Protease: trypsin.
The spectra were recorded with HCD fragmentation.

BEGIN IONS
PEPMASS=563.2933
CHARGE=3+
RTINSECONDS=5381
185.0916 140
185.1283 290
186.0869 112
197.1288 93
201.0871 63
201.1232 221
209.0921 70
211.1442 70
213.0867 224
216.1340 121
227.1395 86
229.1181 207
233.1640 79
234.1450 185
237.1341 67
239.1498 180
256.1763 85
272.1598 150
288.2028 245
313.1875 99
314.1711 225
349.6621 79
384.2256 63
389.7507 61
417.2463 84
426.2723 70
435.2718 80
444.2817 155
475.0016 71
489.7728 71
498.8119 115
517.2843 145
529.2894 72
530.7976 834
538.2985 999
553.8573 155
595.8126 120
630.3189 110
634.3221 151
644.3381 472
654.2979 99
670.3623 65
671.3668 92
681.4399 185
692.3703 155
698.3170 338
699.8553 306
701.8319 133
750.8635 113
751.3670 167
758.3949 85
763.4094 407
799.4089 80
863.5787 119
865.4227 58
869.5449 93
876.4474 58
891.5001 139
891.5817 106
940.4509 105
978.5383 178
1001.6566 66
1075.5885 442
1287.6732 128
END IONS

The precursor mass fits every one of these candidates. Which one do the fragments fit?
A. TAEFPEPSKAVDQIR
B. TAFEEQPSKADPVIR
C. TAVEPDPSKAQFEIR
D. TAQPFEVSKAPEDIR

C
b and y ions matched to peaks: 2 for A, 2 for B, 14 for C and 2 for D.

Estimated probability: 99%
Fragment ions:
272.1598	b(3)
288.2028	y(2)
313.1875	internal PSK
384.2256	internal PSKA
417.2463	y(3)
489.7728	y(8) 2+
529.2894	y(9)-H2O 2+
538.2985	y(9) 2+
595.8126	y(10) 2+
644.3381	y(11) 2+
692.3703	y(5)
699.8553	y(12)-H2O 2+
758.3949	y(13) 2+
763.4094	y(6)
891.5001	y(7)
978.5383	y(8)
1075.5885	y(9)
1287.6732	y(11)